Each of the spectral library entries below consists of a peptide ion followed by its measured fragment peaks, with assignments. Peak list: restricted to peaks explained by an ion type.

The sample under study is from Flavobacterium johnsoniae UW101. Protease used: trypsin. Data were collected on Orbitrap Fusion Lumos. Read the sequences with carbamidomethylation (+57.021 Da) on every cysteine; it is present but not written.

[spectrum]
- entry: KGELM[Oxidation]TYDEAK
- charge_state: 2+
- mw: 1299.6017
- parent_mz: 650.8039
mz | Int. | annotation
--- | --- | ---
129.101 | 9707 | y1-18
130.085 | 3447 | y1-17
136.074 | 767 | Imm-Y
147.111 | 5532 | y1
168.112 | 400 | b2-18
169.096 | 378 | b2-17
186.122 | 747 | b2
200.138 | 1116 | y2-18
201.121 | 375 | y2-17
218.148 | 7427 | y2
245.074 | 779 | internal-DE
279.096 | 398 | internal-YD
287.169 | 508 | a3
297.154 | 616 | b3-18
298.137 | 853 | b3-17
315.164 | 1494 | b3
329.180 | 3162 | y3-18
347.190 | 2688 | y3
380.141 | 454 | internal-TYD
400.252 | 1249 | a4
408.137 | 379 | internal-YDE
410.237 | 388 | b4-18
428.246 | 1339 | b4
462.216 | 1486 | y4
511.284 | 1434 | b5-64
575.281 | 730 | b5
618.804 | 10000 | precursor-64^2
625.278 | 1464 | y5
641.798 | 592 | precursor-18^2
642.292 | 1346 | precursor-17^2
676.327 | 741 | b6
726.324 | 2571 | y6
775.388 | 411 | b7-64
809.360 | 2905 | y7-64
839.390 | 1002 | b7
873.362 | 1035 | y7
890.417 | 2861 | b8-64
922.443 | 2410 | y8-64
936.405 | 448 | b8-18
954.415 | 3792 | b8
986.441 | 1081 | y8
1019.457 | 2435 | b9-64
1051.483 | 866 | y9-64
1065.449 | 431 | b9-18
1083.456 | 2600 | b9
1090.494 | 2006 | b10-64
1108.505 | 5439 | y10-64
1115.483 | 778 | y9
1154.491 | 1473 | b10
1172.502 | 3149 | y10
Confidence in the match: confident

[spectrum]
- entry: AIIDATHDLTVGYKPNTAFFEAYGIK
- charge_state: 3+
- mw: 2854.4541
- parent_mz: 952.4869
mz | Int. | annotation
--- | --- | ---
157.133 | 8242 | a2
185.128 | 4021 | b2
212.102 | 2378 | internal-PN
229.118 | 1197 | internal-ID
239.113 | 895 | internal-TH
253.093 | 2084 | internal-HD
260.196 | 1097 | y2
277.118 | 864 | internal-FE
292.165 | 1304 | internal-YK
295.141 | 1794 | internal-PNT-18
300.155 | 1089 | internal-IDA
313.150 | 2522 | internal-PNT
317.218 | 3296 | y3
354.140 | 1542 | internal-THD
366.177 | 2040 | internal-HDL
384.187 | 1866 | internal-PNTA
413.239 | 1168 | b4
425.178 | 1617 | internal-DATH
467.225 | 1356 | internal-THDL
480.281 | 3489 | y4
495.223 | 986 | internal-AFFE
503.260 | 895 | internal-YKPN
531.255 | 1471 | internal-PNTAF
551.318 | 3677 | y5
680.359 | 2137 | y6
704.371 | 964 | b7-18
722.381 | 1166 | b7
827.428 | 3535 | y7
837.408 | 6143 | b8
922.495 | 927 | a9
950.492 | 3960 | b9
974.497 | 4141 | y8
1033.529 | 4524 | b10-18
1045.532 | 2766 | y9
1051.540 | 2998 | b10
1132.598 | 2805 | b11-18
1146.581 | 2690 | y10
1150.608 | 1659 | b11
1207.629 | 3584 | b12
1260.623 | 1948 | y11
1342.693 | 1210 | a13
1357.676 | 10000 | y12
1370.692 | 1844 | b13
1705.853 | 892 | y15
1706.856 | 1041 | y15 iso1
Confidence in the match: confident